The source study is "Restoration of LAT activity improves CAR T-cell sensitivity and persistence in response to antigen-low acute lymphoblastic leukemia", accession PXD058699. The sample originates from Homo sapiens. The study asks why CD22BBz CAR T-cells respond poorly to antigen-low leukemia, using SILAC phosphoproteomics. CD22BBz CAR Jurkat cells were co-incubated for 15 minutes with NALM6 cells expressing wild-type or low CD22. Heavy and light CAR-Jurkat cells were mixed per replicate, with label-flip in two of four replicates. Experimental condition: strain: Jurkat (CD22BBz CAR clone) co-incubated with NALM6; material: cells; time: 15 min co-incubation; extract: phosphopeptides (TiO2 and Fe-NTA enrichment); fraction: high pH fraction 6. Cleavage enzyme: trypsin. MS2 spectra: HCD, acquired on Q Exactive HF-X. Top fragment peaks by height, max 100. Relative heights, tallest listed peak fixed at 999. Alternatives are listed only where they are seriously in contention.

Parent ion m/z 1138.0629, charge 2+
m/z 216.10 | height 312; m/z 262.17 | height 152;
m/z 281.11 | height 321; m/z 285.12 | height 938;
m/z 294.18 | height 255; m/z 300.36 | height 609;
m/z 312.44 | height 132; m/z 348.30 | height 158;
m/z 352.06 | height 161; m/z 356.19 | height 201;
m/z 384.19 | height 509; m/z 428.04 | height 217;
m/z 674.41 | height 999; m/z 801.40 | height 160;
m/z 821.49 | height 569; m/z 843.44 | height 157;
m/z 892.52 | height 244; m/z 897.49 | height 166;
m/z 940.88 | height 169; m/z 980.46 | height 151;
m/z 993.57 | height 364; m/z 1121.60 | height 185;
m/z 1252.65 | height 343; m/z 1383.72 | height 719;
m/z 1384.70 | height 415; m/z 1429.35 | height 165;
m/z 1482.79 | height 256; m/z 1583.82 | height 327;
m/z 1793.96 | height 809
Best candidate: SQS[+79.9663]VPLTVMMQTAFPNALQK[+4.0251]
Est. probability: 0.75
Close rivals: S[+79.9663]QSVPLTVMMQTAFPNALQK[+4.0251] (confidence 0.20)
The site of the modification is ambiguous.
Protein match: DNA-binding protein RFX7 (RFX7, Q2KHR2); Location: 1223-1242; Taxon: Homo sapiens; Precursor neutral mass: 2274.111 Da
Matched peaks under the best match: {"216.10": "b2", "262.17": "y2-NH3", "285.12": "b3-H3PO4", "384.19": "b4-H3PO4", "674.41": "y6", "821.49": "y7", "892.52": "y8", "897.49": "y16²⁺", "993.57": "y9", "1252.65": "y11", "1383.72": "y12", "1482.79": "y13", "1583.82": "y14", "1793.96": "y16"}